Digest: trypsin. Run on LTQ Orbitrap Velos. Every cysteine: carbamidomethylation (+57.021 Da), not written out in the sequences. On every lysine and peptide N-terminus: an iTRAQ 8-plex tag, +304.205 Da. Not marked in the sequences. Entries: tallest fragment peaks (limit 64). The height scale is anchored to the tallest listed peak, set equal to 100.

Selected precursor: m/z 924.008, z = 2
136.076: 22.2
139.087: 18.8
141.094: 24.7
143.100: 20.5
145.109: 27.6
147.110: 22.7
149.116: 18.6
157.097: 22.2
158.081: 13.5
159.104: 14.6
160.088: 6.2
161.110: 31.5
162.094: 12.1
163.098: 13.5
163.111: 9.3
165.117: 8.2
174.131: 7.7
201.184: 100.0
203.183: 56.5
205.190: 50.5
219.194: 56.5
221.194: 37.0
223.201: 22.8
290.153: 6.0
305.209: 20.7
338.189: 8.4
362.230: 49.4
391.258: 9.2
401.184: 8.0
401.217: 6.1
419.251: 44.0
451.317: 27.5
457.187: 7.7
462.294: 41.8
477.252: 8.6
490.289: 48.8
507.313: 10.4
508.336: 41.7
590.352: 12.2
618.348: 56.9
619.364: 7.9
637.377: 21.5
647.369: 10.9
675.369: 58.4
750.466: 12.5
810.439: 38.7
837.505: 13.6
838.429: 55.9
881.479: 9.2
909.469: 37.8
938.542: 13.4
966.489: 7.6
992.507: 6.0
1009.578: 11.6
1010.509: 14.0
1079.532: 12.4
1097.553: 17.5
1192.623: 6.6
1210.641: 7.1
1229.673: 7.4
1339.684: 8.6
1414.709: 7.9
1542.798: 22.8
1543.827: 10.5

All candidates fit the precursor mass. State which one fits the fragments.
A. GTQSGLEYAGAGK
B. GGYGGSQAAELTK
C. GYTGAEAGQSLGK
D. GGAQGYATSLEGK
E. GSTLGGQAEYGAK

D

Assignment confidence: 0.99
Ion assignments: 451.317 y1+ | 508.336 y2+ | 637.377 y3+ | 750.466 y4+ | 837.505 y5+ | 938.542 y6+ | 1009.578 y7+ | 1229.673 y9+ | 362.230 b1+ | 419.251 b2+ | 490.289 b3+ | 618.348 b4+ | 675.369 b5+ | 838.429 b6+ | 909.469 b7+ | 1010.509 b8+ | 1097.553 b9+ | 1210.641 b10+ | 1339.684 b11+ | 619.364 y3-H2O+ | 992.507 b8-H2O+ | 1079.532 b9-H2O+ | 1192.623 b10-H2O+ | 391.258 a2+ | 462.294 a3+ | 590.352 a4+ | 810.439 a6+ | 881.479 a7+ | 136.076 imm(Y) | 305.209 intact tag